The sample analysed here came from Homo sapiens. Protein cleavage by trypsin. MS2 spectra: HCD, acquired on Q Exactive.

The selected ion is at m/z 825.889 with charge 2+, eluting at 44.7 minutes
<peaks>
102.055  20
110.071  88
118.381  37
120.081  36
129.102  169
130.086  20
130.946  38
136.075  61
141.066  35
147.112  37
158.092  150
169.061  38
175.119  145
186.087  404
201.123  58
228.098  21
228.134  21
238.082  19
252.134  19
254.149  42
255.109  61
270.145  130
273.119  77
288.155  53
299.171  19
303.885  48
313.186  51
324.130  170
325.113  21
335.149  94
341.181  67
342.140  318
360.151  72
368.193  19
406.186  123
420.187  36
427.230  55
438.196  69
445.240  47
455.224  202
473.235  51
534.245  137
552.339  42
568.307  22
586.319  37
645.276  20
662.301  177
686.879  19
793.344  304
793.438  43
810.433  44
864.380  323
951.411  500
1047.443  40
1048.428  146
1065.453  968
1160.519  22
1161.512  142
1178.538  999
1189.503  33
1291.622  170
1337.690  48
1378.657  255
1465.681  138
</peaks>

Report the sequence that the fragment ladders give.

At charge 2+, a precursor m/z of 825.889 gives a neutral mass of 1649.763 Da.

Starting from water plus a proton (19.018), the y series reads from the C-terminus:
y1 175.119: +156.101 = R
y2 335.149: +160.030 = C(+57.02)
y3 406.186: +71.037 = A
y4 534.245: +128.059 = Q
y5 662.301: +128.056 = Q
y6 793.344: +131.043 = M
y7 864.380: +71.036 = A
y8 951.411: +87.031 = S
y9 1065.453: +114.042 = N
y10 1178.538: +113.085 = L/I
y11 1291.622: +113.084 = L/I
y12 1378.657: +87.035 = S
y13 1465.681: +87.024 = S
Beyond the last y ion, up to the whole peptide (MH+): 185.09 = a gap that may be A + N, or G + Q (this step gives no order)

From the N-terminus, the b series, with one proton (1.007) as its origin:
b2 186.087: +185.080 = a gap that may be A + N, or G + Q (this step gives no order)
b3 273.119: +87.032 = S
b4 360.151: +87.032 = S
b5 473.235: +113.084 = L/I
b6 586.319: +113.084 = L/I

That gives {185.080}SSLLNSAMQQAC[Carbamidomethyl]R; these steps do not settle the rest. L is written for L/I.

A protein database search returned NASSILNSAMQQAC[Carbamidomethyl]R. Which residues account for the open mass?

The gap of 185.080 is NA, calculated 185.080.
Peptide mass: 1649.761 Da (calculated).

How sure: almost certain
Peak labels: 158.092: a2; 169.061: b2-17; 175.119: y1; 186.087: b2; 201.123: internal SI; 228.134: internal LN; 255.109: b3-18; 270.145: internal SSI-18; 273.119: b3; 288.155: internal SSI; 335.149: y2; 342.140: b4-18; 360.151: b4; 406.186: y3; 445.240: a5; 455.224: b5-18; 473.235: b5; 534.245: y4; 568.307: b6-18; 586.319: b6; 645.276: y5-17; 662.301: y5; 793.344: y6; 864.380: y7; 951.411: y8; 1047.443: y9-18; 1048.428: y9-17; 1065.453: y9; 1160.519: y10-18; 1161.512: y10-17; 1178.538: y10; 1291.622: y11; 1378.657: y12; 1465.681: y13